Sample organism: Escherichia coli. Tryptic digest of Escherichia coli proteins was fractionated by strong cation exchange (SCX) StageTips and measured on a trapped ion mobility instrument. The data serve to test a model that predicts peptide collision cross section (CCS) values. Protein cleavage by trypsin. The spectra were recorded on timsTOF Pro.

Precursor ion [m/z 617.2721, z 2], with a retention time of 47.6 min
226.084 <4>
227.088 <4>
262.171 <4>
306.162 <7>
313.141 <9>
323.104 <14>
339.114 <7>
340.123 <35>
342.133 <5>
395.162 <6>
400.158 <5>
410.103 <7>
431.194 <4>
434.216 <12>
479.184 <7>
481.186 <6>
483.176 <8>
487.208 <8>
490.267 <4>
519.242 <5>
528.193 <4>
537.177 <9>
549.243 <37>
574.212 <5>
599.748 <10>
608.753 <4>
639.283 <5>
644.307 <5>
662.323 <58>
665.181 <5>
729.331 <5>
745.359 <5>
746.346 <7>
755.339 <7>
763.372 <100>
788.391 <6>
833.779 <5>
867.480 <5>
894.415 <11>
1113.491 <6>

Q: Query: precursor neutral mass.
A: In daltons, 1232.530, from (m/z − 1.00728) × 2.

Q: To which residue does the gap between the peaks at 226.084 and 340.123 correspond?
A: The residue mass of asparagine (N) is 114.043, which matches the gap of 114.039.

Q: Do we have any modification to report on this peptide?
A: Modified: yes (cyclisation to pyroglutamate on the N-terminus).

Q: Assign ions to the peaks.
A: 306.162 [y2 +MR], 434.216 [y3 +Q], 549.243 [y4 +D], 662.323 [y5 +L], 763.372 [y6 +T], 894.415 [y7 +M], 226.084 [b2 +[Gln->pyro-Glu]-QN], 340.123 [b3 +N], 644.307 [y5-18], 745.359 [y6-18], 746.346 [y6-17], 608.753 [p-17^2]

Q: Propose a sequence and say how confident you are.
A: [Gln->pyro-Glu]-QNNMTLDQMR (confidence 99%)

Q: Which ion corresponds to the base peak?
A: The ion at m/z 763.372 is y6, corresponding to the last 6 residues (TLDQMR), charge 1+.

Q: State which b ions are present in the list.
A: b2 and b3.

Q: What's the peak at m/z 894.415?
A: The peak at m/z 894.415 comes from y7, that is, the last 7 residues (MTLDQMR), charge 1+.